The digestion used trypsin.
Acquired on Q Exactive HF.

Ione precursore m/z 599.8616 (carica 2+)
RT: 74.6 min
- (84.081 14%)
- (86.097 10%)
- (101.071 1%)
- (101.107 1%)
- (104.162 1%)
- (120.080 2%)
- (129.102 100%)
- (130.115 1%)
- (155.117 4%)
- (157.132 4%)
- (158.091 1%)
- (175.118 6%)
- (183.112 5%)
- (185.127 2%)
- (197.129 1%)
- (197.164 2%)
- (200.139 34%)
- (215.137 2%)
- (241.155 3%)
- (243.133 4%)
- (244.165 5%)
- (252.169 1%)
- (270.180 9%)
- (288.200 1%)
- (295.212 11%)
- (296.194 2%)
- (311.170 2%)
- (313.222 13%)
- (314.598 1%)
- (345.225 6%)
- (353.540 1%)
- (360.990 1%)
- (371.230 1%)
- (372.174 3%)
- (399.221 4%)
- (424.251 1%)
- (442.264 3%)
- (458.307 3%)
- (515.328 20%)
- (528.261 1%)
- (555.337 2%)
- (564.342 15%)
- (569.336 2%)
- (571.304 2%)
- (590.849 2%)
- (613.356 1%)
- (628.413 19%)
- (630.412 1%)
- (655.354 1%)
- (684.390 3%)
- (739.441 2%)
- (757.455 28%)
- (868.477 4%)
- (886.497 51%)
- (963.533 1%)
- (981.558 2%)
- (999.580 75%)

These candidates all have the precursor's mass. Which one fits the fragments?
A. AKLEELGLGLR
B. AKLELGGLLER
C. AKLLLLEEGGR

Pick A, AKLEELGLGLR.

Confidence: 0.99
Interpreted peaks: {"175.118": "y1 +R", "288.200": "y2 +L", "345.225": "y3 +G", "458.307": "y4 +L", "515.328": "y5 +G", "628.413": "y6 +L", "757.455": "y7 +E", "886.497": "y8 +E", "999.580": "y9 +L", "564.342": "y10 2+ +K", "200.139": "b2 +AK", "313.222": "b3 +L", "442.264": "b4 +E", "571.304": "b5 +E", "684.390": "b6 +L", "158.091": "y1-NH3", "739.441": "y7-H2O", "555.337": "y10-H2O 2+", "183.112": "b2-NH3", "295.212": "b3-H2O", "296.194": "b3-NH3", "424.251": "b4-H2O", "590.849": "parent-H2O 2+", "215.137": "LE-CO internal", "243.133": "LE internal", "371.230": "KLE internal", "372.174": "LEE internal", "84.081": "imm K-NH3", "86.097": "imm L/I", "101.107": "imm K"}